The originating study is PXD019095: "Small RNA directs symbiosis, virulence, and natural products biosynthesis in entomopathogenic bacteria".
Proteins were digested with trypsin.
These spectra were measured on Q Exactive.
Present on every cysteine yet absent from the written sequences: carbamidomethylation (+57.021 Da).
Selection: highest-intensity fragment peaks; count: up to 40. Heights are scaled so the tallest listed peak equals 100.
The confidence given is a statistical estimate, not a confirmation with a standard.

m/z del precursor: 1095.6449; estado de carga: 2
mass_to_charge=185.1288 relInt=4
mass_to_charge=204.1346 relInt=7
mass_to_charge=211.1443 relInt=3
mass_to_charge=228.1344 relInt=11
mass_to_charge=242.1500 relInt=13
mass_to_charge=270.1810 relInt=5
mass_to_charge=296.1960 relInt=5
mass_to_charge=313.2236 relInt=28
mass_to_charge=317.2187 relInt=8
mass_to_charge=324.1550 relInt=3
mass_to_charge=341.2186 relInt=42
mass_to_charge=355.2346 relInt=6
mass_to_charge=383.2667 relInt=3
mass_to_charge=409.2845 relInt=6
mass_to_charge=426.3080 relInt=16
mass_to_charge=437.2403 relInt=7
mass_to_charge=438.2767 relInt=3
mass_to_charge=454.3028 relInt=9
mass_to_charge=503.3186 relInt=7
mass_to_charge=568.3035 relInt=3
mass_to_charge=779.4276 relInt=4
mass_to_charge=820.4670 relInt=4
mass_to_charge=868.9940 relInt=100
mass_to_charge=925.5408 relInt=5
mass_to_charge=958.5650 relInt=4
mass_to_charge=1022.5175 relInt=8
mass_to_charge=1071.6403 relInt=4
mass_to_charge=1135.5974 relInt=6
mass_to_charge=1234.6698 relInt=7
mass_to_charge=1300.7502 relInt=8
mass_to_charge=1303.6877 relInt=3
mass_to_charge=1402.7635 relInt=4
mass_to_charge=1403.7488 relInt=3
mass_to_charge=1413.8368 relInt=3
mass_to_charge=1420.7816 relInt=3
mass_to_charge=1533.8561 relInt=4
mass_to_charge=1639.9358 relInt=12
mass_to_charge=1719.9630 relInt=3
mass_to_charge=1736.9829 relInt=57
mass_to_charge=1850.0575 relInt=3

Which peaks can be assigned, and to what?
y2	204.13
y3	317.22
y5	503.32
y9	958.57
y10	1071.64
y12	1300.75
y13	1413.84
y15	1639.94
y15^2	820.47
y16	1736.98
y16^2	868.99
y17	1850.06
y17^2	925.54
b2	185.13
b3	242.15
b4	341.22
b5	454.30
y16-NH3	1719.96
a4	313.22
a5	426.31
internal LP	211.14
internal AGV	228.13
internal GVL	270.18
internal PPE	324.16
internal LPPE	437.24

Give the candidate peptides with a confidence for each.
- LAGVLPPEITQLQDIVSVLGK 99%

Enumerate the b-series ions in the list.
b2, b3, b4 and b5.

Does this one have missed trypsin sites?
None.

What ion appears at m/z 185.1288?
The signal at m/z 185.1288 is annotated b2: the first 2 residues (LA), charge 1+.